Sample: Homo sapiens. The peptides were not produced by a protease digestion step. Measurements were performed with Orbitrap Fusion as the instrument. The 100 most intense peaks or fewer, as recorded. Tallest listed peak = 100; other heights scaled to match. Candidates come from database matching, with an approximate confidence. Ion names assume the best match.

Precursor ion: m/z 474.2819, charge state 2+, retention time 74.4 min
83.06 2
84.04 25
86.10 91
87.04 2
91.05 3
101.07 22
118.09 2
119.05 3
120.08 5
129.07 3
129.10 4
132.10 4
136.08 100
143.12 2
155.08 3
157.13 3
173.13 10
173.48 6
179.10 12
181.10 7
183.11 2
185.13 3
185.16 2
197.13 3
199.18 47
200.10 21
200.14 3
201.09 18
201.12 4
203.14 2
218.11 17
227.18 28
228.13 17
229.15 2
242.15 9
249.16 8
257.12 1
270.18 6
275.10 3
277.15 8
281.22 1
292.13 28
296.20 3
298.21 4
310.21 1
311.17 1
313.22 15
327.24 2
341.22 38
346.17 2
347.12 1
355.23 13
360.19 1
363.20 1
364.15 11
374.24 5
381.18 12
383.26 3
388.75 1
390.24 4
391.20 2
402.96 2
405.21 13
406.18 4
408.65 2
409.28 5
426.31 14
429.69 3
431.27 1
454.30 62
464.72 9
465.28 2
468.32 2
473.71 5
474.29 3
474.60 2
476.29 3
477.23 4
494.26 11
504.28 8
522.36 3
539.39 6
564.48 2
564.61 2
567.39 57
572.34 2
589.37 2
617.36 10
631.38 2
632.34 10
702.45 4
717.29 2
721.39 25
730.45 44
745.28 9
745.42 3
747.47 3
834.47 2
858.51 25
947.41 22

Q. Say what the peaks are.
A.
* 84.04 = imm. Q-NH3
* 86.10 = imm. L/I
* 101.07 = imm. Q
* 129.07 = int. AG
* 136.08 = imm. Y
* 157.13 = int. IA-CO
* 185.13 = int. IA
* 199.18 = a2
* 200.10 = y2-H2O
* 201.09 = y2-NH3
* 218.11 = y2
* 227.18 = b2
* 228.13 = int. AGV
* 242.15 = int. IAG
* 249.16 = int. IY-CO
* 270.18 = int. GVI
* 277.15 = int. IY
* 292.13 = int. YQ
* 298.21 = b3
* 327.24 = a4
* 341.22 = int. IAGV
* 355.23 = b4
* 364.15 = y3-NH3
* 381.18 = y3
* 405.21 = int. IYQ
* 426.31 = a5
* 454.30 = b5
* 465.28 = p-H2O 2+
* 477.23 = y4-NH3
* 494.26 = y4
* 504.28 = int. VIYQ
* 539.39 = a6
* 567.39 = b6
* 702.45 = a7
* 721.39 = y7
* 730.45 = b7
* 834.47 = y8
* 858.51 = b8

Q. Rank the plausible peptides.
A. IIAGVIYQA [secure, 99%]

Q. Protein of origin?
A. Mediator of RNA polymerase II transcription subunit 6 (MED6, O75586), residues 100 to 108.

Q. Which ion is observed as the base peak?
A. The ion imm. Y accounts for m/z 136.08: the immonium ion of tyrosine.